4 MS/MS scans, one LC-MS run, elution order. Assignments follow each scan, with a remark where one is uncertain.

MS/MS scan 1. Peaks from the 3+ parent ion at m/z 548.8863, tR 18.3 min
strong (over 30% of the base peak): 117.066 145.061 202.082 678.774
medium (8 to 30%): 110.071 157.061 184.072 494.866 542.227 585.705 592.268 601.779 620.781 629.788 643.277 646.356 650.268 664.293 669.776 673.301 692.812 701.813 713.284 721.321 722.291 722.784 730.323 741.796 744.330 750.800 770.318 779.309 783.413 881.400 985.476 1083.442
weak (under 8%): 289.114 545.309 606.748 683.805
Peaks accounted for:
643.28  y5
744.33  y6 +T
1083.44  y9 +SDH
542.23  y9++
606.75  y10++ +E
650.27  y11++ +S
678.77  y12++ +G
722.29  y13++ +S
750.80  y14++ +G
779.31  y15++ +G
145.06  b2 +SG
202.08  b3 +G
289.11  b4 +S
545.31  y5-H3PO4
646.36  y6-H3PO4
783.41  y7-H3PO4
985.48  y9-H3PO4
629.79  y12-H3PO4++
669.78  y12-H2O++
673.30  y13-H3PO4++
713.28  y13-H2O++
701.81  y14-H3PO4++
741.80  y14-H2O++
730.32  y15-H3PO4++
184.07  b3-H2O
117.07  a2
110.07  Imm-H
Rank 1: SGGSGSESDHTT[+79.9663]RSSL
ID confidence: very low, 35%
Alternatives: SGGSGSESDHTTRSS[+79.9663]L (very low, 35%); SGGSGSESDHTTRS[+79.9663]SL (very low, 25%)
Species: Homo sapiens

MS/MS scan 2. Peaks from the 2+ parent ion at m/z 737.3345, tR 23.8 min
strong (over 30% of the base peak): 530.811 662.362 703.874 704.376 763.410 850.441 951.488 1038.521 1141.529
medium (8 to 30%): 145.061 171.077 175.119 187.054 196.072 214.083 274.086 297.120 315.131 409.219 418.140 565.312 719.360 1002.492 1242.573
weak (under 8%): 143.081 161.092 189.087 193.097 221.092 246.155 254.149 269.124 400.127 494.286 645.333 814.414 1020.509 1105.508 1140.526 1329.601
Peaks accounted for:
175.12  y1 +R
246.16  y2 +A
409.22  y3 +Y
565.31  y5 +GV
662.36  y6 +P
763.41  y7 +T
850.44  y8 +S
951.49  y9 +T
1038.52  y10 +S
645.33  y6-NH3
1020.51  y10-H2O
418.14  b4-H2O
161.09  int ST-CO
171.08  int ST-H2O
189.09  int ST
254.15  int PGV
Rank 1: SSTC[+57.0215]STSTPGVYAR
ID confidence: fairly high, 95%
Elemental formula: C59H96N18O24S
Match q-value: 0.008
Species: Bos taurus

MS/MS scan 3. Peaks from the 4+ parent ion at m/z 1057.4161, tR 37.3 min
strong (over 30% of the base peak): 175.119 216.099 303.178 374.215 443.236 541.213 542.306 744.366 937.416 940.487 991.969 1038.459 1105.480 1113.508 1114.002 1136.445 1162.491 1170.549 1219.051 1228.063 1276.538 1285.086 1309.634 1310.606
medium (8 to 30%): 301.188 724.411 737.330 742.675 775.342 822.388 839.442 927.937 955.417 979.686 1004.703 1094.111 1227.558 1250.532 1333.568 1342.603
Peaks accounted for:
175.12  y1 +R
303.18  y2 +Q
374.22  y3 +A
541.21  y4 +S[+79.9663]
1136.45  y9
216.10  b3 +TGG
744.37  b8
1309.63  b13
1105.48  b22++
737.33  b22+++
1162.49  b23++ +N
775.34  b23+++
1219.05  b24++ +L
1276.54  b25++ +D
1333.57  b26++ +N
443.24  y4-H3PO4
542.31  y5-H3PO4
822.39  y7-H3PO4
937.42  y8-H3PO4
1038.46  y9-H3PO4
927.94  b20-H3PO4++
991.97  b21-H3PO4++
1113.51  b23-H3PO4++
1227.56  b25-H3PO4++
1114.00  b23-H3PO4++ 13C
1228.06  b25-H3PO4++ 13C
Rank 1: TGGIGDSRPPSFHPHAGGGS[+79.9663]QENLDNDT[+79.9663]ETDS[+79.9663]LVS[+79.9663]AQR
ID confidence: fairly high, 85%
Elemental formula: C160H252N52O75P4
Species: Homo sapiens

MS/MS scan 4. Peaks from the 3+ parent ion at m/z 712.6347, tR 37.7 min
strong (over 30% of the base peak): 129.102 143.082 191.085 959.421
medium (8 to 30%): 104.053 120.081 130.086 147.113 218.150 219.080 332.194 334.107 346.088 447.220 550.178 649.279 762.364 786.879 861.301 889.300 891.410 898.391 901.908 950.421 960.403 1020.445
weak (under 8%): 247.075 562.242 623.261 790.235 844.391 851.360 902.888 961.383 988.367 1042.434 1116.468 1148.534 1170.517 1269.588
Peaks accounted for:
147.11  y1 +K
218.15  y2 +A
332.19  y3 +N
447.22  y4 +D
562.24  y5 +D
649.28  y6 +S
762.36  y7 +I
891.41  y8 +E
1020.45  y9 +E
1148.53  y10 +K
844.39  y15++
901.91  y16++ +D
959.42  y17++ +D
219.08  b2 +SM
334.11  b3 +D
790.24  b7
889.30  b8 +V
988.37  b9 +V
1116.47  b10 +K
623.26  b11++ +E
129.10  y1-H2O
130.09  y1-NH3
950.42  y17-H2O++
191.09  a2
861.30  a8
247.08  int MD
104.05  Imm-M
120.08  Imm-F
Rank 1: SMDDDFGVVKEEISDDNAK, carrying a sodium ion in place of a proton (+21.982 Da) at an undetermined site
ID confidence: fairly high, 90%
Species: Homo sapiens

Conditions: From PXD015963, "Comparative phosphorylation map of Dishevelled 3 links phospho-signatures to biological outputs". Species: Homo sapiens. The study maps phosphorylation of human DVL3 induced by eight kinases (CK1ε, NEK2, PLK1, CK2α, RIPK4, PKCδ, TTBK2, Aurora A) to link phospho-signatures to function. FLAG-DVL3 was overexpressed in HEK293T cells alone (two controls per experiment) or with one kinase in three independent experiments. Immunoprecipitated DVL3 was analysed both unenriched (site occupancy) and after TiO2 phosphopeptide enrichment. Sample conditions: strain: HEK293T; material: cells, anti-FLAG immunoprecipitate (DVL3 gel band); genotype: FLAG-DVL3 overexpression; treatment: control (empty vector pcDNA3); extract: TiO2 phosphopeptide enrichment. Digestion enzyme: trypsin. Note that the data were acquired on LTQ Orbitrap Elite with HCD fragmentation.